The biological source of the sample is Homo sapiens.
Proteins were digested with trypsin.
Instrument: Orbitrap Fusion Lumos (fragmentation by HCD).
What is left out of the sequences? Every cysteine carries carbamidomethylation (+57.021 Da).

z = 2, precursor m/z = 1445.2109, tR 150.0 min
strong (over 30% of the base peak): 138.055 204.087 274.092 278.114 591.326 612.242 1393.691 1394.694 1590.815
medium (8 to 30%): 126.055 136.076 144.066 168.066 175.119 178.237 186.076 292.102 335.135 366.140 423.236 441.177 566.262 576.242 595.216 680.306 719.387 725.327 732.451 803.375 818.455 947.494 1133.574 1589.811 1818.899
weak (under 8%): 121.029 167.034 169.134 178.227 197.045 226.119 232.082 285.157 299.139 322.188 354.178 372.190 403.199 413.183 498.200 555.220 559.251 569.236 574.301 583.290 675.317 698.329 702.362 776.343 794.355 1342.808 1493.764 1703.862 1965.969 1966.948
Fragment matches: 136.08 (imm Y), 175.12 (y1), 226.12 (int(QP)), 278.11 (b2), 285.16 (int(NGI)), 322.19 (y2), 335.14 (int(YNG)), 372.19 (int(NGIS)), 413.18 (a3), 423.24 (y3), 441.18 (b3), 498.20 (int(YYNG)), 555.22 (b4), 574.30 (y5-NH3), 576.24 (int(PYWE)), 591.33 (y5), 595.22 (b5-NH3), 612.24 (b5), 675.32 (int(PYWEV)), 702.36 (y6-NH3), 719.39 (y6), 725.33 (b6), 794.36 (b7-H2O), 803.38 (int(PYWEVQ)), 818.46 (y7), 947.49 (y8), 1133.57 (y9), 1393.69 (y11), 1394.69 (y11+i), 1589.81 (y13), 1590.82 (y13+i), 1703.86 (y14)
Peptide: (+43.01)-AYYNGISLFNNPVPYWEVQPATFR [high]
Modified residues: carbamylation on the N-terminus
Precursor mass error: +5.2 ppm
Cleavages seen: 16 of 23
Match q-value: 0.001
Order not fixed by the main ion series: A1-Y2, S7-N10, P12-V13, P14-Y15, P20-A21